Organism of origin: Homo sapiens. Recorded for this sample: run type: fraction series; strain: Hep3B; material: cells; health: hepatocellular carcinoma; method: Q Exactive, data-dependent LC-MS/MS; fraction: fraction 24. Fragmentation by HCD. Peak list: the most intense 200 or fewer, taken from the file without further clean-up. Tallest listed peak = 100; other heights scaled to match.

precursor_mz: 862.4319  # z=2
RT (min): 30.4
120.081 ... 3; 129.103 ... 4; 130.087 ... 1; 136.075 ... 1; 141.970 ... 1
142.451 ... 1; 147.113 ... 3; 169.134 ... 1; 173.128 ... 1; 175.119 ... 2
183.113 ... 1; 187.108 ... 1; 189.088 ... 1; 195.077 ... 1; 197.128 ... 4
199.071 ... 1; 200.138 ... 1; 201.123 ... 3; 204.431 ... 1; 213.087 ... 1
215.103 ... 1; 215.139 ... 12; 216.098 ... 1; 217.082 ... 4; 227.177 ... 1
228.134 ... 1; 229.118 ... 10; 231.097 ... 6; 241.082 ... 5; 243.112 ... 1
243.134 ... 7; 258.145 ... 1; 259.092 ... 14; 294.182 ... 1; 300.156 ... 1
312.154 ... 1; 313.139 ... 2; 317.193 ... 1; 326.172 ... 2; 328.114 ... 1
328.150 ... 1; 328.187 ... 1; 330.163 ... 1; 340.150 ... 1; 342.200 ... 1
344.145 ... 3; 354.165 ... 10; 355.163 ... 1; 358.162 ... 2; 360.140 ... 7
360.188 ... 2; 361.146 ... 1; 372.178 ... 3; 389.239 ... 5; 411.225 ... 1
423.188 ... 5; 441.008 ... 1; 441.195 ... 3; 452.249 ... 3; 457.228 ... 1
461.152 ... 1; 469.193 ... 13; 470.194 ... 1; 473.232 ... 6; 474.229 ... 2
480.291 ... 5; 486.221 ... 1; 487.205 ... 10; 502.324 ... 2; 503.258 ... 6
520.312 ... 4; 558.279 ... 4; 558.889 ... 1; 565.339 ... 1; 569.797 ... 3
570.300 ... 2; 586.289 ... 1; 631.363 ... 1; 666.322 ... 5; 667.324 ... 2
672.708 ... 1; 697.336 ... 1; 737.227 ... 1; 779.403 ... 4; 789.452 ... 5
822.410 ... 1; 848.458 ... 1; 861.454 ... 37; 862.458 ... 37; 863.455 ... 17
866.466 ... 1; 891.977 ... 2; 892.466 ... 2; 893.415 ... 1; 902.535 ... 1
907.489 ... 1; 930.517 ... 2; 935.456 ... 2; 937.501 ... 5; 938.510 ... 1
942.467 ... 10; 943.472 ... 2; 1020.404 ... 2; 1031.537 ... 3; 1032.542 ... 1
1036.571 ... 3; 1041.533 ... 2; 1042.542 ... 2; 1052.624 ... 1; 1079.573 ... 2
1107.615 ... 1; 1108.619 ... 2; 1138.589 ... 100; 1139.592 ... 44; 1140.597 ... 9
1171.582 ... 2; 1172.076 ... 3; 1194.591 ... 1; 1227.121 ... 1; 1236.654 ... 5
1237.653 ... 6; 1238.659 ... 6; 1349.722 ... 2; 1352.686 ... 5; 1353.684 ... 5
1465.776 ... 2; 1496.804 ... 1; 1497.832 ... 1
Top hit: EELDVPVYLYGEAAR
ID confidence: 0.99
Lower-ranked matches: none found
Modified residues: none | Chemical formula: C78H118N18O26 | Calculated mass: 1722.8465 Da | Precursor error: +1.6 ppm | Explained intensity: 57% | From protein: Formimidoyltransferase-cyclodeaminase (FTCD, O95954) | Location: 117-131 | Organism: Homo sapiens | Neutral mass: 1722.849 Da | Order not fixed by the main ion series: G11-E12
Labelled peaks: 175.12 -> y1, 317.19 -> y3, 503.26 -> y5, 666.32 -> y6, 779.40 -> y7, 942.47 -> y8, 1041.53 -> y9, 1138.59 -> y10, 569.80 -> y10++, 1237.65 -> y11, 1352.69 -> y12, 1465.78 -> y13, 259.09 -> b2, 372.18 -> b3, 487.21 -> b4, 241.08 -> b2-H2O, 354.17 -> b3-H2O, 469.19 -> b4-H2O, 231.10 -> a2, 169.13 -> int. VP-CO, 187.11 -> int. DV-CO, 197.13 -> int. VP, 201.12 -> int. LD-CO, 215.10 -> int. DV, 215.14 -> int. EL-CO, 229.12 -> int. LD, 243.13 -> int. EL, 312.15 -> int. DVP, 328.19 -> int. LDV, 340.15 -> int. ELD-H2O, 358.16 -> int. ELD, 411.23 -> int. DVPV, 457.23 -> int. ELDV, 136.08 -> imm. Y, 470.19 -> b4-H2O 13C, 570.30 -> y10++ 13C, 667.32 -> y6 13C, 943.47 -> y8 13C, 1042.54 -> y9 13C, 1139.59 -> y10 13C, 1140.60 -> y10 13C2, 1238.66 -> y11 13C, 1353.68 -> y12 13C